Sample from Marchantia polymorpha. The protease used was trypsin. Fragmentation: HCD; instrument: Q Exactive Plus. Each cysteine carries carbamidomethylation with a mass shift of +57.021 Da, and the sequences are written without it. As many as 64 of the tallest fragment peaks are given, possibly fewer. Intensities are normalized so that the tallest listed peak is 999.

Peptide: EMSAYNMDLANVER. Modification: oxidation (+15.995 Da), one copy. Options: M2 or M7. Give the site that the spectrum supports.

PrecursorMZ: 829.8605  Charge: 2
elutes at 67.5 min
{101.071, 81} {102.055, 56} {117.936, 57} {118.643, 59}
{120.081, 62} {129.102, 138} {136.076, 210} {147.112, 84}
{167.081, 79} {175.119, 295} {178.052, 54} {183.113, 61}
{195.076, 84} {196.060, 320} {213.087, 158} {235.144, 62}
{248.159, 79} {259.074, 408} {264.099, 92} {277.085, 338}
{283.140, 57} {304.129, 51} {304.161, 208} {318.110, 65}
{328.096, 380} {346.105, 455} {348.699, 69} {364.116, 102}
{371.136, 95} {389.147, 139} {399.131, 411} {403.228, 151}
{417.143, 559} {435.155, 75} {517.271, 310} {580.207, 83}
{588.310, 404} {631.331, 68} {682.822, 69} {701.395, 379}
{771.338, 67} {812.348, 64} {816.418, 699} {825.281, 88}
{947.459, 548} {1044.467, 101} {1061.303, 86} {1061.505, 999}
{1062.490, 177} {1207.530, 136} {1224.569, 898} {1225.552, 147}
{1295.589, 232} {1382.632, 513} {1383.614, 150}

Modification at M2 explains y(8)+ at 947.459, y(9)+ at 1061.505 and y(10)+ at 1224.569; modification at M7 does not. It is on M2, making the peptide EM[Oxidation]SAYNMDLANVER.

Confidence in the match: 99%
Fragment assignments: {"1061.505": "y(9)+", "1224.569": "y(10)+", "816.418": "y(7)+", "417.143": "b(4)-H2O+", "947.459": "y(8)+", "1382.632": "y(12)+", "346.105": "b(3)-H2O+", "259.074": "b(2)-H2O+", "588.310": "y(5)+", "701.395": "y(6)+", "277.085": "b(2)+", "517.271": "y(4)+", "175.119": "y(1)+", "136.076": "immonium Y", "304.161": "y(2)+", "213.087": "b(2)-CH4SO+", "403.228": "y(3)+", "1207.530": "y(10)-NH3+", "364.116": "b(3)+", "1044.467": "y(9)-NH3+", "825.281": "b(7)-H2O+", "580.207": "b(5)-H2O+", "435.155": "b(4)+", "682.822": "y(12)-H2O++", "102.055": "a(1)+"}